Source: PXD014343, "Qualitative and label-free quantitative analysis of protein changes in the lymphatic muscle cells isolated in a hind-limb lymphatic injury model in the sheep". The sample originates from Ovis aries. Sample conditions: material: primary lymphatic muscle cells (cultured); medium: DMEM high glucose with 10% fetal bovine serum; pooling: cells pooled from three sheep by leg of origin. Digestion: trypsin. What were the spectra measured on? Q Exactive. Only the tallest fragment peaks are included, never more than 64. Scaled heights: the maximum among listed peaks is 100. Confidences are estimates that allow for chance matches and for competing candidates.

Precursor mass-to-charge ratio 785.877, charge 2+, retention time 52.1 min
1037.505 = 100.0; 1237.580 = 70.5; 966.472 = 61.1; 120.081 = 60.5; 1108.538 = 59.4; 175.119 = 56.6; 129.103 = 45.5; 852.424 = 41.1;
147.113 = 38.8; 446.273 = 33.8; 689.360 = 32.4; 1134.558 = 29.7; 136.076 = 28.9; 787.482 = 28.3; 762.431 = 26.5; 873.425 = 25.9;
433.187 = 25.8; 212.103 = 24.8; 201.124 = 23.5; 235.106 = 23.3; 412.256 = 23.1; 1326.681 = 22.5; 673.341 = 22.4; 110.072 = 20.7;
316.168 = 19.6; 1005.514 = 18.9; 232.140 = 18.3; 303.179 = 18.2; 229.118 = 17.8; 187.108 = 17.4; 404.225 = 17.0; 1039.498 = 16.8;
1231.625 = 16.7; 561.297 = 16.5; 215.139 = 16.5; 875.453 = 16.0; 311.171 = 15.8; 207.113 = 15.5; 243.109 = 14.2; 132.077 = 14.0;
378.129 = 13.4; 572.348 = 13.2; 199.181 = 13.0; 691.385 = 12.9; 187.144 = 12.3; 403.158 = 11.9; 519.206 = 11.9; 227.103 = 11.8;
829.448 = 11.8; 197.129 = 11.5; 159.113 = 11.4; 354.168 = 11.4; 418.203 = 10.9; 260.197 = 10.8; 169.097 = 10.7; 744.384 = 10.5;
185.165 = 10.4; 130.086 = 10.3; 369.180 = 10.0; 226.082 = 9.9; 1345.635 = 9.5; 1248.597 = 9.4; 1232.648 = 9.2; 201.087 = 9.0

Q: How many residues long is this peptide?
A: 14 amino acid residues.

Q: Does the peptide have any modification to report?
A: Nope.

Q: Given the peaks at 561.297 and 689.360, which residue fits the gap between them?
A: The residue matching the gap of 128.063 is glutamine (Q), residue mass 128.059.

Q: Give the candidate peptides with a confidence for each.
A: FSVEAANYQDTIGR
How sure: very strong

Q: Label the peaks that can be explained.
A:
120.081  immonium F
136.076  immonium Y
159.113  internal SV-CO
169.097  internal SV-H2O
175.119  y1
187.108  internal SV
187.144  internal TI-CO
197.129  internal TI-H2O
201.087  internal EA
201.124  internal VE-CO
207.113  a2
215.139  internal TI
229.118  internal VE
232.140  y2
235.106  b2
316.168  b3-H2O
418.203  y7-NH3++
446.273  y4
561.297  y5
689.360  y6
852.424  y7
966.472  y8
1037.505  y9
1108.538  y10
1237.580  y11

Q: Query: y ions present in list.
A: y1, y2, y4, y5, y6, y7, y8, y9, y10 and y11.

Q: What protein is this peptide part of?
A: Vimentin (JEQ12_004197, A0A6P3EK74), residues 351 to 364 (other genes whose proteins hold it: 1).